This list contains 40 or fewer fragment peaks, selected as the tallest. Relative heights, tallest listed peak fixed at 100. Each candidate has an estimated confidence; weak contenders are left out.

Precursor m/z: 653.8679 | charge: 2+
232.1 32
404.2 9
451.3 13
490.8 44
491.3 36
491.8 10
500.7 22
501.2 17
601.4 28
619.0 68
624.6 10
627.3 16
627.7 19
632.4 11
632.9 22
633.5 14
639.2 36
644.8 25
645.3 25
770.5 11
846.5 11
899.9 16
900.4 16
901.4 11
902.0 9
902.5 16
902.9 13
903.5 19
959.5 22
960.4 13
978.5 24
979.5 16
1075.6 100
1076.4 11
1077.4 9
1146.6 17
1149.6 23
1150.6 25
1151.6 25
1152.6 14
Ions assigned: y2 at 232.1, b1 at 404.2, b3 at 632.4, prec-H2O++ at 644.8, b5 at 846.5, y8 at 903.5, b7 at 1075.6, b7 isotope at 1076.4
Leading candidate: [TMTpro]-VEVTLNDGR 99%
Elemental formula: C49[13C]7H96N14[15N]2O19
Precursor mass error: -0.1 ppm
Bonds covered: 4 of 8
Source protein: Dihydrolipoamide dehydrogenase (KY5_5052, A0A291QE33)
Residues: 265-273
Protein's organism: Streptomyces formicae
Measured neutral mass: 1305.721 Da

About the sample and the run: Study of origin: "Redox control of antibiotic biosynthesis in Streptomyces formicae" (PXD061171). Taxonomy: Streptomyces formicae. Recorded for this sample: material: whole-cell biomass; medium: SFM agar; time: 5 days growth. Enzyme used for proteolysis: trypsin. Run on Orbitrap Eclipse, fragmented with CID. Low-resolution MS/MS; allow 0.5 m/z on fragment masses.